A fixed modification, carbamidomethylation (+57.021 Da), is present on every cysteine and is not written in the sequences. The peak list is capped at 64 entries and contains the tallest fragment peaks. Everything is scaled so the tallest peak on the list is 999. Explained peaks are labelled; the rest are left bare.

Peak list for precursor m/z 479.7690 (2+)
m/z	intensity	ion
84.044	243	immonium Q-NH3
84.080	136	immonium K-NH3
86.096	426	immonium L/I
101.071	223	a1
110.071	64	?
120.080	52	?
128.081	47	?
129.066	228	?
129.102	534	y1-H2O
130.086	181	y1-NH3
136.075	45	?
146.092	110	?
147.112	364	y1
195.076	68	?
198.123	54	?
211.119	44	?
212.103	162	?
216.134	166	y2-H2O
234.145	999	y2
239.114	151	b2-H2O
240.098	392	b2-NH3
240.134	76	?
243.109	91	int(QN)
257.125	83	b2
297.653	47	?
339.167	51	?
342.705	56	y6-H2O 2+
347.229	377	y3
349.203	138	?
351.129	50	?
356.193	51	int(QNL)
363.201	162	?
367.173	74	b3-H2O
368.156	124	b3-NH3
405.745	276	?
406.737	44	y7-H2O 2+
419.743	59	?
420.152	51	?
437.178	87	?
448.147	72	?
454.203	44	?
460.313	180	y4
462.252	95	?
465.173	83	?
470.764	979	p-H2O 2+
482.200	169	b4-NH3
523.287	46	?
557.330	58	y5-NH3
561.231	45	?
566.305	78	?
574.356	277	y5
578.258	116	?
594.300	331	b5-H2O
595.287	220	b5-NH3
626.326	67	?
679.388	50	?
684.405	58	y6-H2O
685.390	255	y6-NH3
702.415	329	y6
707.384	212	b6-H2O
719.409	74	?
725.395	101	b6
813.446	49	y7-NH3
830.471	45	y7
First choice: QQQNLLSK
Chance of being right: 99%
Lower-ranked matches: none
Mods: none
Molecular formula: C40H71N13O14
Share of listed intensity explained: 75%
Bond coverage: 7 of 7
Precursor neutral mass: 957.523 Da

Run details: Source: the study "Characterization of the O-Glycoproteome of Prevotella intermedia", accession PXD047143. organism=Prevotella intermedia ATCC 25611 = DSM 20706. Recorded for this sample: strain: ATCC 25611. Proteins were proteolysed with trypsin. The measurements were made on Orbitrap Fusion Lumos.